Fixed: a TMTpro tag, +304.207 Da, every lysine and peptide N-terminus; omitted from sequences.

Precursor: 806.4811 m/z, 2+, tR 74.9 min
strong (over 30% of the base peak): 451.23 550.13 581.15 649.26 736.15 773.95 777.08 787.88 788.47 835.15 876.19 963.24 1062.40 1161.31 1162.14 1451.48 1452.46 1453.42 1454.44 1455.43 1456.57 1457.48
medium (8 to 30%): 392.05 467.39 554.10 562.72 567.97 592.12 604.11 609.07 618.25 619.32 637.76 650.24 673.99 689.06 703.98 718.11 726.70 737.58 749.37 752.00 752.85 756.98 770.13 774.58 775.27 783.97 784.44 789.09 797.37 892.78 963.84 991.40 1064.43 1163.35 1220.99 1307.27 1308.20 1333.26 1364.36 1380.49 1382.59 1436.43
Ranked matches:
1. SGTADVQVVK (0.99)
Modified residues: only the fixed ones
Formula: C58[13C]14H124N14[15N]4O22
Monoisotopic mass: 1610.9489 Da
Matched intensity: 45%
Organism: Bacillus phage
Precursor neutral mass: 1610.948 Da
Peak labels: b1 392.05 | y1 451.23 | y2 or b3 550.13 | y3 649.26 | y3 iso1 650.24 | b5-H2O 718.11 | b5 736.15 | y4 777.08 | parent-H2O++ 797.37 | b6 835.15 | y5 876.19 | b7 963.24 | y6 991.40 | y7 1062.40 | b9 1161.31 | b9 iso1 1162.14

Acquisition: This one is from Bacillus phage SPO1. The proteins had been digested by trypsin. Setup: Orbitrap Eclipse, CID. MS2 resolution: low (0.5 m/z tolerance).